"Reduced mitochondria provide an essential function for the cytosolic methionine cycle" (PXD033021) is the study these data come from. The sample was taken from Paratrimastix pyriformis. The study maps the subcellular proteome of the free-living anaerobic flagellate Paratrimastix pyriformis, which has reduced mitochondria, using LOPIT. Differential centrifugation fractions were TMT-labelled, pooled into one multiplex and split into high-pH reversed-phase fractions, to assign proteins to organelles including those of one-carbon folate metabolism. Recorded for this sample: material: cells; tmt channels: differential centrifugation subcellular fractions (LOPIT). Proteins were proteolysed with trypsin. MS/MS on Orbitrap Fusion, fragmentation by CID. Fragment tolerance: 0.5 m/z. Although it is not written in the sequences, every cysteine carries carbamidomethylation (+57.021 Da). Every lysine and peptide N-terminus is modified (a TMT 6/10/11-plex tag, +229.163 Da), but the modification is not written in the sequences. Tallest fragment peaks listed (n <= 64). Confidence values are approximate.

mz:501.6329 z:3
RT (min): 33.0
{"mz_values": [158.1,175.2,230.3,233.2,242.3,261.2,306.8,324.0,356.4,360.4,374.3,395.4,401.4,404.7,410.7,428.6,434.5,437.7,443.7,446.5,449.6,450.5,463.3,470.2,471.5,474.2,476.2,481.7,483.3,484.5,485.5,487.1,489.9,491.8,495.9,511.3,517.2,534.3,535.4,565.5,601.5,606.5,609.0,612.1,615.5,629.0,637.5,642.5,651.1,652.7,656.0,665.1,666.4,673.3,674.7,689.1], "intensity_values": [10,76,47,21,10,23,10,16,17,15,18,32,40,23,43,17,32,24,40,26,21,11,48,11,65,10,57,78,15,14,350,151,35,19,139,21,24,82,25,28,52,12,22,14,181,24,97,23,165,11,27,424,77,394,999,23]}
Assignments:
175.2: y1
534.3: y4
446.5: y5^2+
565.5: y7^2+
609.0: y8^2+
511.3: b3
485.5: b5^2+
615.5: b7^2+
665.1: b8^2+
495.9: parent-H2O^3+
535.4: y4 13C
Leading candidate: GSHTKPYVR
Confidence: almost certain, 99%
Mods: only the fixed ones
Molecular formula: C62[13C]8H113N17[15N]2O17
Monoisotopic mass: 1501.8771 Da
Error: -0.1 ppm
Matched intensity: 32%
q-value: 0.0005
From protein: 60S ribosomal protein L18-2 (PAPYR_6502, A0ABQ8UIS3)
Location: 236-244
Protein's organism: Paratrimastix pyriformis
Stretches of unproven order: P6-Y7